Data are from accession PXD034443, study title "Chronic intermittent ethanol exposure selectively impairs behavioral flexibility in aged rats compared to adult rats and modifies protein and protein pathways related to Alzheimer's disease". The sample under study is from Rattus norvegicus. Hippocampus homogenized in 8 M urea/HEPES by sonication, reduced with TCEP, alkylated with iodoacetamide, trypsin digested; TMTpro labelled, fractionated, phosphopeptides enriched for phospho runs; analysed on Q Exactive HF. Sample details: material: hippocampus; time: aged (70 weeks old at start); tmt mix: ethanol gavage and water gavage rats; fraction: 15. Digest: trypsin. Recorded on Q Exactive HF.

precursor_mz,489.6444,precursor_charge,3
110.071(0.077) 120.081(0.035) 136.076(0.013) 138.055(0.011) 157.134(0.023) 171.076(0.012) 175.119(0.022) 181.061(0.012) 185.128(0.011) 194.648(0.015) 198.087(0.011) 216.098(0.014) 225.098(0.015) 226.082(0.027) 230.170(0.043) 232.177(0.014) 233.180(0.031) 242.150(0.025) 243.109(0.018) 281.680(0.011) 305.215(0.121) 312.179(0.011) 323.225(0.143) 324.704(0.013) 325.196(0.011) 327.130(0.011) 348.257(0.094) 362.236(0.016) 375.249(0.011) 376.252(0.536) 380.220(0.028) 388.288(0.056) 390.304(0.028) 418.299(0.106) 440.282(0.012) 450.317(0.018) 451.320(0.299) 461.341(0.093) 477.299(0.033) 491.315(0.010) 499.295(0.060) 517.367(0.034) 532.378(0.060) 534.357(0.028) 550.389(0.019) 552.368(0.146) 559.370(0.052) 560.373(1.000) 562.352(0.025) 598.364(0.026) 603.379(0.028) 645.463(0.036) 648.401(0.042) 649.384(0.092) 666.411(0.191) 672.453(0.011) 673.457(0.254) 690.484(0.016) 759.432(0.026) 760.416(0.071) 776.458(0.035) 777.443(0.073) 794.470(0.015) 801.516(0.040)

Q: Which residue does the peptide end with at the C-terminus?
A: Lysine (K)

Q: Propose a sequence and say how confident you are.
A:
1. (tmtpro)-ALALQNTK(tmtpro)	high, 99%

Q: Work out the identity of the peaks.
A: 157.13 is internal-LA-CO; 185.13 is internal-LA; 198.09 is internal-NT-H2O; 216.10 is internal-NT; 242.15 is internal-LQ; 243.11 is internal-QN; 305.22 is intact tag; 324.70 is y(3)-H2O^2; 325.20 is y(3)-NH3^2; 348.26 is a(1); 376.25 is b(1); 451.32 is y(1); 461.34 is a(2); 532.38 is a(3); 534.36 is y(2)-H2O; 552.37 is y(2); 560.37 is b(3); 645.46 is a(4); 648.40 is y(3)-H2O; 649.38 is y(3)-NH3; 666.41 is y(3); 673.46 is b(4); 776.46 is y(4)-H2O; 777.44 is y(4)-NH3; 794.47 is y(4); 801.52 is b(5)

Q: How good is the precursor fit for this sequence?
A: 0.0 ppm, based on a calculated m/z of 489.6444.